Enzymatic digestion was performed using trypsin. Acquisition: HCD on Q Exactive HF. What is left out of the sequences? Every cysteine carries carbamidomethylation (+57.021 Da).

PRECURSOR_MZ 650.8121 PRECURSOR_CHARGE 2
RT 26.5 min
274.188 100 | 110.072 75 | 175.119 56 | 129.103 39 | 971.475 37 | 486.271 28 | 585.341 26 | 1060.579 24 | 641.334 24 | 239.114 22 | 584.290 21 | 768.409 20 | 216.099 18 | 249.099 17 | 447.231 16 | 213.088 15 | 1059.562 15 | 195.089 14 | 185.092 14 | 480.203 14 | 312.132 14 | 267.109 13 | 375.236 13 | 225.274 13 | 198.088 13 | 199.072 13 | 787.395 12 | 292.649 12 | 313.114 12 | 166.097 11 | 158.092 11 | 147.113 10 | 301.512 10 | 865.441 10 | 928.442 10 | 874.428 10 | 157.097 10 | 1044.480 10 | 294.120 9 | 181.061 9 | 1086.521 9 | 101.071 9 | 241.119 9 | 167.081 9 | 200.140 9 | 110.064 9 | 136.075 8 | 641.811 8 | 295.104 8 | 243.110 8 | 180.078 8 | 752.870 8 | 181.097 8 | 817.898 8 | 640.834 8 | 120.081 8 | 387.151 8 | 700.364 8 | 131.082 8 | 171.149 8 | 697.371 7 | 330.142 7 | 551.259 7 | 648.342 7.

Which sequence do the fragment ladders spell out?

The precursor at m/z 650.8121, charge 2+, has a neutral mass of 1299.610 Da.

With water plus a proton (19.018) as the starting point, the y ladder from the C-terminus reads:
y1 175.119: +156.101 = R
y2 274.188: +99.069 = V
y4 486.271: +212.083 = a mass that would fit D + P
y5 585.341: +99.070 = V
y6 700.364: +115.023 = D
y7 787.395: +87.031 = S
y8 874.428: +87.033 = S
y9 971.475: +97.047 = P
What remains between the final y ion and the whole peptide (MH+)? 329.14 = unidentified residues

b ladder as read from the N-terminus, with a proton (1.007) as the base:
b2 216.099: +215.092 = a mass that would fit N + T, or Q + S
b3 330.142: +114.043 = N

From these steps alone: <gap 215.092>NPSSDV<gap 212.083>VR.

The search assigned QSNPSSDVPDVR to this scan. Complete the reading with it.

QS accounts for the 215.092 gap (calc. 215.091).
PD accounts for the 212.083 gap (calc. 212.080).
The peptide's calculated mass is 1299.606 Da.

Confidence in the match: 0.99
Ions assigned:
y_2: 274.19
y_1: 175.12
y_9: 971.48
y_4: 486.27
y_5: 585.34
b_2: 216.10
b_3-H2O: 312.13
b_2-H2O: 198.09
b_2-NH3: 199.07
y_7: 787.40
b_3-NH3: 313.11
y_1-NH3: 158.09
y_8: 874.43
a_1: 101.07
precursor-H2O^2: 641.81
int. PSSD: 387.15
y_6: 700.36
b_3: 330.14